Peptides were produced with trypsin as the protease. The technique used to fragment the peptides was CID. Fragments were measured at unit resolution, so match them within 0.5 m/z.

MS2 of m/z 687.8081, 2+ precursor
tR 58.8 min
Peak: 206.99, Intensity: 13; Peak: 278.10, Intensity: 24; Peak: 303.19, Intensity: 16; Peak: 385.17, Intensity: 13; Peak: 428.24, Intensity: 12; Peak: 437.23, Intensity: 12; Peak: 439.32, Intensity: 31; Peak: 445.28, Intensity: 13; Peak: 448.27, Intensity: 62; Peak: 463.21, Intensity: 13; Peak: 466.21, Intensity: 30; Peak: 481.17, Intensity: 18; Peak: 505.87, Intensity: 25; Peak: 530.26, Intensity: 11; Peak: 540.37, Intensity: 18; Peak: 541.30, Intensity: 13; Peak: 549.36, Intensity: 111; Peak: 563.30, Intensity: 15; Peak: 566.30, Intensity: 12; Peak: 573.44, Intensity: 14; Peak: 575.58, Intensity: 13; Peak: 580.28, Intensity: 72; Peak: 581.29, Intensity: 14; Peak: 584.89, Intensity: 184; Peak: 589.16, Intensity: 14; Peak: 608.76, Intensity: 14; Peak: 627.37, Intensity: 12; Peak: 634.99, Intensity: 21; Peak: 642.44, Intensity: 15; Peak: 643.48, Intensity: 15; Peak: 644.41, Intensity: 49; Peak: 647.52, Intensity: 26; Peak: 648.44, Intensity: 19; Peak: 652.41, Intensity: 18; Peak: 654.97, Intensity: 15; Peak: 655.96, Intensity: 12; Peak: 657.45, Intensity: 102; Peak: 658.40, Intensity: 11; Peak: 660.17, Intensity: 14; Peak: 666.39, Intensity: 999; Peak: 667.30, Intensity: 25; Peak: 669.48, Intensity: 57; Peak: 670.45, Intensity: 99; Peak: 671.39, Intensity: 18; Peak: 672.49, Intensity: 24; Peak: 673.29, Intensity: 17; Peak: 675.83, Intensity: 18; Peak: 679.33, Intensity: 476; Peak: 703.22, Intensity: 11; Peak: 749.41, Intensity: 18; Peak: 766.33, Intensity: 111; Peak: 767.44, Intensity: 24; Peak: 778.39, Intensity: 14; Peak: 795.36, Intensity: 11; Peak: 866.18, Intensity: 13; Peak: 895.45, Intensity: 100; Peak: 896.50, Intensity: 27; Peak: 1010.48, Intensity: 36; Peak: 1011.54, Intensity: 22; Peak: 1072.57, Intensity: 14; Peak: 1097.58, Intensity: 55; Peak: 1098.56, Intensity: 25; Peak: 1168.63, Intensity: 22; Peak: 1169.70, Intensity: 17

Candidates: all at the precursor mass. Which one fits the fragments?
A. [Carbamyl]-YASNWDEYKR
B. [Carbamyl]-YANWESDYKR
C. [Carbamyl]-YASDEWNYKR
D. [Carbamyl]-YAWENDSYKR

It is C, [Carbamyl]-YASDEWNYKR.

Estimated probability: 0.90
Assigned peaks: y3 at 466.21; y4 at 580.28; y5 at 766.33; y6 at 895.45; y7 at 1010.48; y7^2+ at 505.87; y8 at 1097.58; y8^2+ at 549.36; y9 at 1168.63; y9^2+ at 584.89; b2 at 278.10; y6-H2O^2+ at 439.32; y4 13C at 581.29; y5 13C at 767.44; y6 13C at 896.50; y7 13C at 1011.54; y8 13C at 1098.56; y9 13C at 1169.70